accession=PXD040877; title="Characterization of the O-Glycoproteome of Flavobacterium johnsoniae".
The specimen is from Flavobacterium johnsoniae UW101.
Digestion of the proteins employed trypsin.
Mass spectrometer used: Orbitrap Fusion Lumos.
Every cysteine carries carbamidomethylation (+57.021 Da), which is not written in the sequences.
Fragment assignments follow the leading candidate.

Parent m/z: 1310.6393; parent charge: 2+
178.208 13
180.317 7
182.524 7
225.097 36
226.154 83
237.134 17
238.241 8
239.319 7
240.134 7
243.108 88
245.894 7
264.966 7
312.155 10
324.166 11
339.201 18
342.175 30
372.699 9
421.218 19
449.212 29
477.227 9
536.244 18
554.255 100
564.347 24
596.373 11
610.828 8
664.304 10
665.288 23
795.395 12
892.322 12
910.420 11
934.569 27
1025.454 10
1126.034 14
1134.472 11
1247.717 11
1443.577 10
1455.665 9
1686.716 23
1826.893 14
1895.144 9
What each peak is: 243.108 y2, 342.175 y3, 554.255 y5, 795.395 y7, 910.420 y8, 1025.454 y9, 1686.716 y15, 596.373 b5, 934.569 b8, 225.097 y2-18, 324.166 y3-18, 536.244 y5-18, 664.304 y6-18, 665.288 y6-17, 226.154 internal KP, 237.134 internal VH, 312.155 internal PDV, 339.201 internal PIQ, 449.212 internal PDVH, 564.347 internal PKPIQ
Suggested sequence: IEKPKPIQPQSGYEDDIQPDVHS (highly likely)
Elemental formula: C115H178N30O40
Monoisotopic mass: 2619.2817 Da
Mass error: -6.7 ppm
Intensity explained: 75%
Neutral mass: 2619.264 Da